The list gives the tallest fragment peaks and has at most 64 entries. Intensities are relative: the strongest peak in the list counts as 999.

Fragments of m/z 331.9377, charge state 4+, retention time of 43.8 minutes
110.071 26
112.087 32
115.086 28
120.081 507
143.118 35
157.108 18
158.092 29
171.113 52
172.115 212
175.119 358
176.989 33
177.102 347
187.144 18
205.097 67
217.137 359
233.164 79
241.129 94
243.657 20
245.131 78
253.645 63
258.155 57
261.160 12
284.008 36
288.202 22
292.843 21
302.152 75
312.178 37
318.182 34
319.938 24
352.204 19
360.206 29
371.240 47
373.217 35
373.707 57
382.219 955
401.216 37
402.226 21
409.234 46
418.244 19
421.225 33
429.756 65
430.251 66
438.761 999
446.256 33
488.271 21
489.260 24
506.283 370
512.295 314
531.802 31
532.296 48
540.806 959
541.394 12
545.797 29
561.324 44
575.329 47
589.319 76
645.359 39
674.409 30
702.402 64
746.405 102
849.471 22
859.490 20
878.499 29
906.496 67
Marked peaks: 175.12 (y1), 312.18 (y2), 409.23 (y3), 506.28 (y4), 253.65 (y4^2+), 382.22 (y6^2+), 438.76 (y7^2+), 292.84 (y7^3+), 512.30 (y8^2+), 540.81 (y9^2+), 245.13 (b2), 302.15 (b3), 157.11 (y1-H2O), 158.09 (y1-NH3), 488.27 (y4-H2O), 489.26 (y4-NH3), 645.36 (y5-NH3), 746.41 (y6-NH3), 373.22 (y6-H2O^2+), 373.71 (y6-NH3^2+), 859.49 (y7-NH3), 429.76 (y7-H2O^2+), 430.25 (y7-NH3^2+), 531.80 (y9-H2O^2+), 532.30 (y9-NH3^2+), 217.14 (a2), 143.12 (internal LG-CO), 171.11 (internal LG), 177.10 (internal GF-CO), 205.10 (internal GF), 233.16 (internal FI-CO), 258.16 (internal TR), 261.16 (internal FI), 318.18 (internal LGF), 371.24 (internal ITR), 110.07 (H immonium), 112.09 (R-NH3 immonium), 120.08 (F immonium)
Ranking:
1. MLGFITRPPHR, probability 0.99
Molecular formula: C60H97N19O13S
Calculated monoisotopic mass: 1323.7234 Da
Explained intensity: 86%
Bonds covered: 8 of 10
Species: Homo sapiens
Observed mass: 1323.722 Da
Residues whose order the peaks leave open: M1-L2, T6-R7

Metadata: Species: Homo sapiens. Proteins were digested with trypsin. Fragmentation was done with HCD.